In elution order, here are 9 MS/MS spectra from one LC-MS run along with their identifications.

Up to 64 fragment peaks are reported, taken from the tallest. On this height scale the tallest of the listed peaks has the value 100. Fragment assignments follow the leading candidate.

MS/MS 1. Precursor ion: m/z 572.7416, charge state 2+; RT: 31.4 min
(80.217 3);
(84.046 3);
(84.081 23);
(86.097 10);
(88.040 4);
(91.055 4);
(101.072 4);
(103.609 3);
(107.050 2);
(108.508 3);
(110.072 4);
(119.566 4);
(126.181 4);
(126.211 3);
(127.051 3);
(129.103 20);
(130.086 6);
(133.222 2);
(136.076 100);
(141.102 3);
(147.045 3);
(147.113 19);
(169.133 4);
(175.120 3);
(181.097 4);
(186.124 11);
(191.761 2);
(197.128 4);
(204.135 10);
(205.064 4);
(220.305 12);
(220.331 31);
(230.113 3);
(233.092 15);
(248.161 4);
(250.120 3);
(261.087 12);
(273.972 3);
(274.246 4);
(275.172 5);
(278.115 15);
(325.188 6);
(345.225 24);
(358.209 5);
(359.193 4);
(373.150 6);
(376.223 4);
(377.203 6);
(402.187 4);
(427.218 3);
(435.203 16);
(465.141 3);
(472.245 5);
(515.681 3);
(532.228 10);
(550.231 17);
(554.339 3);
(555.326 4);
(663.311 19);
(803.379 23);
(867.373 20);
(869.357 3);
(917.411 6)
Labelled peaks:
* 147.113 = y(1) +K
* 204.135 = y(2) +G
* 275.172 = y(3) +A
* 435.203 = y(4) +C[Carbamidomethyl]
* 550.231 = y(5) +D
* 663.311 = y(6) +I
* 867.373 = y(8) +GM[Oxidation]
* 278.115 = b(2) +YN
* 129.103 = y(1)-H2O
* 130.086 = y(1)-NH3
* 186.124 = y(2)-H2O
* 803.379 = y(8)-CH4SO
* 261.087 = b(2)-NH3
* 465.141 = b(4)-NH3
* 250.120 = a(2)
* 205.064 = internal GM[Oxidation]
* 84.081 = Imm-K-NH3
* 86.097 = Imm-L/I
* 88.040 = Imm-D
* 136.076 = Imm-Y
Peptide call: YNGM[Oxidation]IDC[Carbamidomethyl]AGK
Certainty: 0.99
Modified residues: oxidation on M4 and carbamidomethylation on C7 | Precursor error: -0.2 ppm | Cleavages seen: 7 of 9

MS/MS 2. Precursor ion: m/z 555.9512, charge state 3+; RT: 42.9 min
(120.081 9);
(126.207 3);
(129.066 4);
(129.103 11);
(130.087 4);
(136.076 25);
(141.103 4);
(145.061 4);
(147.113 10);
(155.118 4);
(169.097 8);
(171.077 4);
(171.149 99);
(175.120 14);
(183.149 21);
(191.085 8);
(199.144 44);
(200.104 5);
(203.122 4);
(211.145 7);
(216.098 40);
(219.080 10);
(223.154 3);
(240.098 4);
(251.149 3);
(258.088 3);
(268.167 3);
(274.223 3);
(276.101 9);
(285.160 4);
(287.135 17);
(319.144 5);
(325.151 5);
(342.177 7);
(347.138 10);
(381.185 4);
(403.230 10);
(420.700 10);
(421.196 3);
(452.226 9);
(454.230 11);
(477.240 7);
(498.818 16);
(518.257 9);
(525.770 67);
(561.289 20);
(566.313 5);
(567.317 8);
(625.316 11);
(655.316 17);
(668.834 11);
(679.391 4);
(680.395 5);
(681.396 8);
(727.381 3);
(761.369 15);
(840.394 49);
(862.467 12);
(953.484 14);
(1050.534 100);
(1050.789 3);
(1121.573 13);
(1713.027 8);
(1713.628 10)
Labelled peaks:
* 175.120 = y(1) +R
* 403.230 = y(3) +VE
* 518.257 = y(4) +D
* 655.316 = y(5) +H
* 840.394 = y(7) +GQ
* 420.700 = y(7)²⁺
* 953.484 = y(8) +I
* 477.240 = y(8)²⁺
* 1050.534 = y(9) +P
* 525.770 = y(9)²⁺
* 1121.573 = y(10) +A
* 561.289 = y(10)²⁺
* 625.316 = y(12)²⁺ +GA
* 668.834 = y(13)²⁺ +S
* 199.144 = b(2) +VV
* 287.135 = y(2)-NH3
* 171.149 = a(2)
* 129.066 = internal GA
* 141.103 = internal AP-CO
* 145.061 = internal SG
* 169.097 = internal AP
* 183.149 = internal PI-CO
* 191.085 = internal MS-CO
* 200.104 = internal GAA
* 211.145 = internal PI
* 216.098 = internal SGA
* 219.080 = internal MS
* 268.167 = internal PIG
* 276.101 = internal MSG
* 347.138 = internal MSGA
Peptide call: VVMSGAAPIGQHDVER
Certainty: 0.99
Modified residues: none | Precursor error: +0.8 ppm | Cleavages seen: 11 of 15

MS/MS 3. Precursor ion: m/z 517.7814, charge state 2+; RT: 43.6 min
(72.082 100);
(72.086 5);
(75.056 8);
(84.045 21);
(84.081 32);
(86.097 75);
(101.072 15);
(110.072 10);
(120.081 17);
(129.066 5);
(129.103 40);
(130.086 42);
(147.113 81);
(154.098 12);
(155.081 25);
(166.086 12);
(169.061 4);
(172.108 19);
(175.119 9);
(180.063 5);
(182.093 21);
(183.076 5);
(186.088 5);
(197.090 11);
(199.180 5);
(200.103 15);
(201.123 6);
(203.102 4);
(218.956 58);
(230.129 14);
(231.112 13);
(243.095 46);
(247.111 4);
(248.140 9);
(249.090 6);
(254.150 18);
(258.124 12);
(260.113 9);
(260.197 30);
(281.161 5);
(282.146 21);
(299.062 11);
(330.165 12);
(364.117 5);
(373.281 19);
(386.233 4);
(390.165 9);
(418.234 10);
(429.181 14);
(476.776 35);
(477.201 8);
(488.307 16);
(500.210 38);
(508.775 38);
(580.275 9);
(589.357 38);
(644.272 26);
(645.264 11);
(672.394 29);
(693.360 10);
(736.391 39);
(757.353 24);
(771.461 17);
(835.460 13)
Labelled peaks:
* 147.113 = y(1) +K
* 260.197 = y(2) +L
* 373.281 = y(3) +L
* 488.307 = y(4) +D
* 589.357 = y(5) +T
* 736.391 = y(6) +M[Oxidation]
* 835.460 = y(7) +V
* 418.234 = y(7)²⁺
* 200.103 = b(2) +QA
* 129.103 = y(1)-H2O
* 130.086 = y(1)-NH3
* 672.394 = y(6)-CH4SO
* 771.461 = y(7)-CH4SO
* 386.233 = y(7)-CH4SO²⁺
* 182.093 = b(2)-H2O
* 183.076 = b(2)-NH3
* 281.161 = b(3)-H2O
* 282.146 = b(3)-NH3
* 429.181 = b(4)-NH3
* 644.272 = b(6)-H2O
* 757.353 = b(7)-H2O
* 101.072 = a(1)
* 172.108 = a(2)
* 508.775 = p-H2O²⁺
* 247.111 = internal VM[Oxidation]
* 249.090 = internal M[Oxidation]T
* 330.165 = internal TDL
* 364.117 = internal M[Oxidation]TD
* 477.201 = internal M[Oxidation]TDL
* 72.082 = Imm-V
* 84.045 = Imm-Q-NH3
* 84.081 = Imm-K-NH3
* 86.097 = Imm-L/I
Peptide call: QAVM[Oxidation]TDLLK
Certainty: 0.99
Modified residues: oxidation on M4 | Precursor error: +0.4 ppm | Cleavages seen: 7 of 8

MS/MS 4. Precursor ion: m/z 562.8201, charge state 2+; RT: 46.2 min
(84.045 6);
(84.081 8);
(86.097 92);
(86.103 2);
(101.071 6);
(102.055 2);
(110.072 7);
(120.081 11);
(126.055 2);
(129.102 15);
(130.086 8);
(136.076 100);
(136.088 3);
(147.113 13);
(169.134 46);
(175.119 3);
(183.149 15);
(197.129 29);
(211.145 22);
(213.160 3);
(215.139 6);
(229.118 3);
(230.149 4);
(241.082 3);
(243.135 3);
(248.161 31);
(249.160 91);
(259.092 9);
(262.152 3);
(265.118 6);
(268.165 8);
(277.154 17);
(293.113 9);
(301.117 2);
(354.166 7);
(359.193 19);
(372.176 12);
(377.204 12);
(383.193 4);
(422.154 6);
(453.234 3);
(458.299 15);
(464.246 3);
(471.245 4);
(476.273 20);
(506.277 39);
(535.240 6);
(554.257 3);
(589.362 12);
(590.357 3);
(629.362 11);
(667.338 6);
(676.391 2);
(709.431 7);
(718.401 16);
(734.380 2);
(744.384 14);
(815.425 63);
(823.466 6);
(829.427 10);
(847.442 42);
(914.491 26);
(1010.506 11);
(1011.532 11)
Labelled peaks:
* 147.113 = y(1) +K
* 248.161 = y(2) +T
* 458.299 = y(4) +PL
* 629.362 = y(6) +GN
* 744.384 = y(7) +D
* 815.425 = y(8) +A
* 914.491 = y(9) +V
* 1011.532 = y(10) +P
* 506.277 = y(10)²⁺
* 211.145 = b(2) +IP
* 667.338 = b(7)
* 129.102 = y(1)-H2O
* 130.086 = y(1)-NH3
* 230.149 = y(2)-H2O
* 183.149 = a(2)
* 268.165 = internal PVA
* 383.193 = internal PVAD
* 554.257 = internal PVADGN
* 84.081 = Imm-K-NH3
* 86.097 = Imm-L/I
Peptide call: IPVADGNPLTK
Certainty: 0.99
Modified residues: none | Precursor error: +1.7 ppm | Cleavages seen: 8 of 10
Further peaks fit a co-eluting peptide: LYEEIVETK/2 at m/z 562.30, with b(2) 277.154, y(3) 377.204, y(4) 476.273, b(4) 535.240, y(6) 718.401, y(7) 847.442, y(8) 1010.506

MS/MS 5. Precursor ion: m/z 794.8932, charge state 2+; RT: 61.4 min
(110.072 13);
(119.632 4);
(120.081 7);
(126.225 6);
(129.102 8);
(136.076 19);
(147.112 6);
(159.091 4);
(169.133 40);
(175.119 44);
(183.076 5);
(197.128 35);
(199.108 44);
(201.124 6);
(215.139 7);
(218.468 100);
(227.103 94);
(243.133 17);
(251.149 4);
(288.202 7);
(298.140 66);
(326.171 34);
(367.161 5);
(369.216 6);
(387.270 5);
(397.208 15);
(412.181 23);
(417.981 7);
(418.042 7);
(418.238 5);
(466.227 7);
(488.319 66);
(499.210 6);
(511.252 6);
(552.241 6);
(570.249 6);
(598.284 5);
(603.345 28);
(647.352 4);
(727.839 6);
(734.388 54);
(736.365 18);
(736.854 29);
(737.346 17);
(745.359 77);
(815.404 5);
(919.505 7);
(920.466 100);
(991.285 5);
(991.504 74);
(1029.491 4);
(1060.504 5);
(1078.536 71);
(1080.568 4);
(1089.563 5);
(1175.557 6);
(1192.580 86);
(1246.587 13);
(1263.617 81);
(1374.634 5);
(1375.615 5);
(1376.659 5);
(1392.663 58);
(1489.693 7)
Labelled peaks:
* 175.119 = y(1) +R
* 288.202 = y(2) +I
* 387.270 = y(3) +V
* 488.319 = y(4) +T
* 603.345 = y(5) +D
* 734.388 = y(6) +M
* 920.466 = y(7) +W
* 991.504 = y(8) +A
* 1078.536 = y(9) +S
* 1192.580 = y(10) +N
* 1263.617 = y(11) +A
* 1392.663 = y(12) +E
* 745.359 = y(13)²⁺ +P
* 197.128 = b(2) +VP
* 326.171 = b(3) +E
* 397.208 = b(4) +A
* 511.252 = b(5) +N
* 598.284 = b(6) +S
* 1175.557 = y(10)-NH3
* 1246.587 = y(11)-NH3
* 169.133 = a(2)
* 369.216 = a(4)
* 199.108 = internal PE-CO
* 201.124 = internal TV
* 227.103 = internal PE
* 298.140 = internal PEA
* 412.181 = internal PEAN
* 570.249 = internal PEANSA
* 159.091 = Imm-W
Peptide call: VPEANSAWMDTVIR
Certainty: 0.99
Modified residues: none | Precursor error: +0.2 ppm | Cleavages seen: 13 of 13

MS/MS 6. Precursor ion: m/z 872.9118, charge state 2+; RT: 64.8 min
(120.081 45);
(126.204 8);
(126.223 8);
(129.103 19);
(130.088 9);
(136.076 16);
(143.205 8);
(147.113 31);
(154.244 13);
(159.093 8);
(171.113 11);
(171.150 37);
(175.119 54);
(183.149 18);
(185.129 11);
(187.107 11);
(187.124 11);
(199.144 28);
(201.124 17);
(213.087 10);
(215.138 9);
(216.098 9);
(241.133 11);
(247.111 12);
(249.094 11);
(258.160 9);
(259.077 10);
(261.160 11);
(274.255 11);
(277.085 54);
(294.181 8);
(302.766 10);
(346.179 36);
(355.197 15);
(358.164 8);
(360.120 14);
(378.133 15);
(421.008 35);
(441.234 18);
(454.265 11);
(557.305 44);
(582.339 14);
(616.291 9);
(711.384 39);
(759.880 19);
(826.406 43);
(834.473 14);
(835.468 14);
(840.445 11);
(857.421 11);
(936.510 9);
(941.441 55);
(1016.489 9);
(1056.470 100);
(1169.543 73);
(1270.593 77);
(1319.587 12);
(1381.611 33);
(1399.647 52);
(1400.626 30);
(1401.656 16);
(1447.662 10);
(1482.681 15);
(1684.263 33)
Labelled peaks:
* 175.119 = y(1) +R
* 582.339 = y(4) +FFL
* 711.384 = y(5) +E
* 826.406 = y(6) +D
* 941.441 = y(7) +D
* 1056.470 = y(8) +D
* 1169.543 = y(9) +I
* 1270.593 = y(10) +T
* 1399.647 = y(11) +E
* 199.144 = b(2) +VV
* 346.179 = b(3) +M[Oxidation]
* 1381.611 = y(11)-H2O
* 1482.681 = y(12)-CH4SO
* 171.150 = a(2)
* 215.138 = internal TI
* 247.111 = internal VM[Oxidation]
* 259.077 = internal M[Oxidation]E-H2O
* 261.160 = internal FL
* 277.085 = internal M[Oxidation]E
* 360.120 = internal M[Oxidation]ET-H2O
* 378.133 = internal M[Oxidation]ET
* 120.081 = Imm-F
Peptide call: VVM[Oxidation]ETIDDDEFFLR
Certainty: 0.99
Modified residues: oxidation on M3 | Precursor error: +3.7 ppm | Cleavages seen: 10 of 13
Further peaks fit a co-eluting peptide: TPIELSQALIM[Oxidation]SESLQHYPGQQK/3 at m/z 872.11, with y(1) 147.113, b(4) 441.234, y(5) 557.305, b(8) 840.445, y(7) 857.421

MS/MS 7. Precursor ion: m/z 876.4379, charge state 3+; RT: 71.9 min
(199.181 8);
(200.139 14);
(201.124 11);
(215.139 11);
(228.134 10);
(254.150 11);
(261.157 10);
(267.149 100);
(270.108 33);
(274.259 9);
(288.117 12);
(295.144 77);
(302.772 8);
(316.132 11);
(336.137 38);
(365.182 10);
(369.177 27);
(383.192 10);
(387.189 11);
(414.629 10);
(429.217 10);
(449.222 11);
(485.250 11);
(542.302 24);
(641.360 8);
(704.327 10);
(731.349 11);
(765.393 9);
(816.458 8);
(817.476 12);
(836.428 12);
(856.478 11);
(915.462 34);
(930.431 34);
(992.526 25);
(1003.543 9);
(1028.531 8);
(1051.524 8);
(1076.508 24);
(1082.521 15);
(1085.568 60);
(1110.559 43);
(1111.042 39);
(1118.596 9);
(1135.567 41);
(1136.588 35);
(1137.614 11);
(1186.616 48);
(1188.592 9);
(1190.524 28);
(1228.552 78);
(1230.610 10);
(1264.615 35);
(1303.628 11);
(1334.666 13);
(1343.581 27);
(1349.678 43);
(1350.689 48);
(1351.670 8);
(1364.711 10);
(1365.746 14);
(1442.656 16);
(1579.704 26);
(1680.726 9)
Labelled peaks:
* 704.327 = y(6)
* 930.431 = y(8) +PE
* 1228.552 = y(11) +PSN
* 1343.581 = y(12) +D
* 1442.656 = y(13) +V
* 1579.704 = y(14) +H
* 1110.559 = y(20)²⁺
* 295.144 = b(2) +FF
* 836.428 = b(7)
* 267.149 = a(2)
* 270.108 = internal EAS-H2O
* 288.117 = internal EAS
* 316.132 = internal PSM
* 429.217 = internal IPSM
* 542.302 = internal PSMII
Peptide call: FFIPSMIIVHVDPSNPEEASNQR
Certainty: 0.90
Modified residues: none | Precursor error: +2.6 ppm | Cleavages seen: 9 of 22
Further peaks fit a co-eluting peptide: MGFLIDALC[Carbamidomethyl]HFDANK/2 at m/z 876.41, with y(2) 261.157, b(3) 336.137, b(4) 449.222, y(6) 731.349, y(10) 1190.524

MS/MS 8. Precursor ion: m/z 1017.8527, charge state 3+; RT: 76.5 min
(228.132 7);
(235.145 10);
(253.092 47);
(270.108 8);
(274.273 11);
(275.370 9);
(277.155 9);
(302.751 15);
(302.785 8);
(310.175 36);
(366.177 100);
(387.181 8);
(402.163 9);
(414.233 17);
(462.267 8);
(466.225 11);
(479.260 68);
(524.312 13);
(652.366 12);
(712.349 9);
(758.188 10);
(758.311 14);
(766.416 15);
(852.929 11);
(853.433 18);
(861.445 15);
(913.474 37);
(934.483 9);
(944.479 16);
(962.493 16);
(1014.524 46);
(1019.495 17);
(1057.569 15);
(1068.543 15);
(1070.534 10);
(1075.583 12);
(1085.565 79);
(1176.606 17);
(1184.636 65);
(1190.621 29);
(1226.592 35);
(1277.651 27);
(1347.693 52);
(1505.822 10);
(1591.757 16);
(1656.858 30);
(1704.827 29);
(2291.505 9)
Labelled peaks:
* 310.175 = y(2) +YK
* 524.312 = y(4) +TI
* 652.366 = y(6) +GA
* 766.416 = y(7) +N
* 913.474 = y(8) +F
* 1014.524 = y(9) +T
* 1085.565 = y(10) +A
* 1184.636 = y(11) +V
* 1347.693 = y(12) +Y
* 253.092 = b(2) +DH
* 366.177 = b(3) +L
* 479.260 = b(4) +L
* 861.445 = b(8)
* 962.493 = b(9) +T
* 1075.583 = b(10) +I
* 1190.621 = b(11) +D
* 1591.757 = b(15)
* 1704.827 = b(16) +L
* 852.929 = b(16)²⁺
* 1019.495 = b(19)²⁺ +YVA
* 1068.543 = y(10)-NH3
* 944.479 = b(9)-H2O
* 1057.569 = b(10)-H2O
* 228.132 = internal NL
* 270.108 = internal PDG
* 277.155 = internal LY
* 402.163 = internal TEGN
* 853.433 = b(16)²⁺ M+1
Peptide call: DHLLPDGLTIDTEGNLYVATFNGATIYK
Certainty: 0.99
Modified residues: none | Precursor error: +4.1 ppm | Cleavages seen: 17 of 27

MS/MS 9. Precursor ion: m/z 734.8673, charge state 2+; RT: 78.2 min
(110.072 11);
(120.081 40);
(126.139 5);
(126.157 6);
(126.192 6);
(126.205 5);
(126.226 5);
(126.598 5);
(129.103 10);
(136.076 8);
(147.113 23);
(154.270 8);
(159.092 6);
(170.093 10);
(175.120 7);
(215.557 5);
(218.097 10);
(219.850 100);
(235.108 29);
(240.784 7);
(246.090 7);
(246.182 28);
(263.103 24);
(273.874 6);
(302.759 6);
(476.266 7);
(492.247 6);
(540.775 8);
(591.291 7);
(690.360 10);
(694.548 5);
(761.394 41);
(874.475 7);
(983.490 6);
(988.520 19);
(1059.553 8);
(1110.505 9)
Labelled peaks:
* 175.120 = y(1) +R
* 476.266 = y(4) +AVM
* 591.291 = y(5) +D
* 690.360 = y(6) +V
* 761.394 = y(7) +A
* 874.475 = y(8) +L
* 988.520 = y(9) +N
* 1059.553 = y(10) +A
* 263.103 = b(2) +DF
* 235.108 = a(2)
* 120.081 = Imm-F
Peptide call: DFFANLAVDAVMR
Certainty: 0.99
Modified residues: none | Precursor error: +1.4 ppm | Cleavages seen: 9 of 12

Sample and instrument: The sample was taken from Drosophila melanogaster. The study examines how the CELF family RNA-binding protein Bruno 1 (Bru1) controls myofibril assembly, growth and maturation and a developmental splicing transition in Drosophila indirect flight muscle. Whole-proteome label-free mass spectrometry compared control (w1118) and bru1 mutant (bru1M2) flight muscle at 72 h after puparium formation and in 1-day adults, with 4 biological replicates per genotype, alongside mRNA-Seq. Sample conditions: material: flight muscle. Cleaved with trypsin. The fragmentation method was HCD, and the measurements were made on Q Exactive HF.